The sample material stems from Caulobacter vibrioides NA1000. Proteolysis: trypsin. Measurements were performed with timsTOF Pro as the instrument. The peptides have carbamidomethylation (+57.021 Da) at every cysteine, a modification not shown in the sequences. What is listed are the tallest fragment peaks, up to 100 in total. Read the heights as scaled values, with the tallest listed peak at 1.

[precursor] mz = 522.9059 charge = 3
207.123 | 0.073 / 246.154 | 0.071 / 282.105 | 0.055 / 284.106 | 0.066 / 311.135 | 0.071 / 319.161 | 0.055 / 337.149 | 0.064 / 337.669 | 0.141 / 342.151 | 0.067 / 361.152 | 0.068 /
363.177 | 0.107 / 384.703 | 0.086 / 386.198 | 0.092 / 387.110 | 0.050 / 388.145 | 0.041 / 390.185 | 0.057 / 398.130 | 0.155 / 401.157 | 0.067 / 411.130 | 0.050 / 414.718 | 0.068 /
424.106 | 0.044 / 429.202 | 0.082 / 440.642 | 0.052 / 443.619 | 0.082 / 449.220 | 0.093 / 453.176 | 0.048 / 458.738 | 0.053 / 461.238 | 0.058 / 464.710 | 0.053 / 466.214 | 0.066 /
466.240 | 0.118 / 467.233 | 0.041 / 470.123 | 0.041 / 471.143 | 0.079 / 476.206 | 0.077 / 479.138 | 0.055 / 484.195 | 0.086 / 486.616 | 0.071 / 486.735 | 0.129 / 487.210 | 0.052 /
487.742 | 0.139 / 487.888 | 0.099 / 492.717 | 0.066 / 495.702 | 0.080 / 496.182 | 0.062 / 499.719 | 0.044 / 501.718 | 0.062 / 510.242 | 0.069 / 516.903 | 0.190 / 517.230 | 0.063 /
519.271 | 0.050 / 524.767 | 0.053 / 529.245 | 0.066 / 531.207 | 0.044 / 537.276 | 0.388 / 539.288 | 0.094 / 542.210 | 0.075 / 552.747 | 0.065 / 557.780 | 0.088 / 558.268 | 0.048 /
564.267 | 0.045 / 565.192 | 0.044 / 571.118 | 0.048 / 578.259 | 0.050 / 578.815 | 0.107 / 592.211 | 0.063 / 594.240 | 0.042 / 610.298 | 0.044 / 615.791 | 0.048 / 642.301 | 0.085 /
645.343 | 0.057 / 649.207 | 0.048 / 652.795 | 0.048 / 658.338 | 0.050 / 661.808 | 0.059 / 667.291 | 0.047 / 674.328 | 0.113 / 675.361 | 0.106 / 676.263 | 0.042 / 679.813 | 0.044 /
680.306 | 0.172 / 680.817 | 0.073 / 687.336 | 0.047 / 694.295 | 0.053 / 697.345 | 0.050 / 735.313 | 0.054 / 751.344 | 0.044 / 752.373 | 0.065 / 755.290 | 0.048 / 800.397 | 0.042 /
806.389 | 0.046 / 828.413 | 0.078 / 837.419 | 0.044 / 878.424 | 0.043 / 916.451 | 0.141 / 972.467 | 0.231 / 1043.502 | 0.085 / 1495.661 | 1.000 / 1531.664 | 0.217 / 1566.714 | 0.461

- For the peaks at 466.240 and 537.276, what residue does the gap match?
  A residue mass of 71.037, that of alanine (A), matches the observed gap of 71.036.

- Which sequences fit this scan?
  {"AHEDAAGSGPHAGYAR": "secure, 99%"}

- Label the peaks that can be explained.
  m/z 246.154: y2
m/z 337.669: y6(2+)
m/z 361.152: b8-H2O(2+)
m/z 363.177: int(GPHA)
m/z 386.198: y7(2+)
m/z 449.220: y4-NH3
m/z 453.176: b4
m/z 466.240: y4
m/z 486.735: y10(2+)
m/z 516.903: prec-H2O(3+)
m/z 517.230: prec-NH3(3+)
m/z 537.276: y5
m/z 557.780: y12(2+)
m/z 674.328: y6
m/z 679.813: y14(2+)
m/z 828.413: y8
m/z 972.467: y10
m/z 1043.502: y11
m/z 1495.661: y15

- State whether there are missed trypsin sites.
  No site was missed.